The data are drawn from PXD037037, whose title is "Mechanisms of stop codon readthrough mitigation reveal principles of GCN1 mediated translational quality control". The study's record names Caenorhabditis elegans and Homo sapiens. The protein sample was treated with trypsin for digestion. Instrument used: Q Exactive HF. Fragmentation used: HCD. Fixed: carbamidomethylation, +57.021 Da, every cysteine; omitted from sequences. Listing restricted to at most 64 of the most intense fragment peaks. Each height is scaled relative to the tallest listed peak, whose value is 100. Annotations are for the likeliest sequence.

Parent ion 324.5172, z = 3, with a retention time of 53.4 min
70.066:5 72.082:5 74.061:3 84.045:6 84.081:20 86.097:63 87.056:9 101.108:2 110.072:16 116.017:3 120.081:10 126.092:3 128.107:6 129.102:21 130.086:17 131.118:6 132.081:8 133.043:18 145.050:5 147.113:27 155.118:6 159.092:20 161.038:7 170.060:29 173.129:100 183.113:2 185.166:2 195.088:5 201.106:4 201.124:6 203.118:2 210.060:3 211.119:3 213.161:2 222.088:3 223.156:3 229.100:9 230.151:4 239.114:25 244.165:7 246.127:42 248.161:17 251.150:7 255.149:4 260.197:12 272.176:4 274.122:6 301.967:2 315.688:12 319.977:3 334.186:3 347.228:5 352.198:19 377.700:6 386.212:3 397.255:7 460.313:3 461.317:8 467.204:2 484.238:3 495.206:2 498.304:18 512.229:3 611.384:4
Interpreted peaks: y1^2 74.061 | Imm-K-NH3 84.081 | Imm-L/I 86.097 | Imm-K 101.108 | Imm-H 110.072 | y1-H2O 129.102 | y1-NH3 130.086 | Imm-C(cam) 133.043 | y1 147.113 | a2 173.129 | b2-H2O 183.113 | b2 201.124 | internal-TH-CO 211.119 | internal-HL-CO 223.156 | internal-TH 239.114 | internal-LC-CO 246.127 | internal-HL 251.150 | y2 260.197 | internal-LC 274.122 | internal-ITH-H2O 334.186 | internal-ITH 352.198 | y6-NH3^2 377.700 | y6^2 386.212 | y3 397.255 | y4 498.304 | internal-CITH 512.229 | y5 611.384
Best candidate: SLCITHLK
Chance of being right: 0.99
Other possibilities: n/a
Modified residues: only the fixed ones
Elemental formula: C42H74N12O12S
Calculated mass: 970.5270 Da
Precursor error: +2.9 ppm
Source protein: DUF19 domain-containing protein (CELE_F54F7.3, Q20790)
Organism: Caenorhabditis elegans
Neutral mass: 970.530 Da
Residues the ladder does not order: S1-L2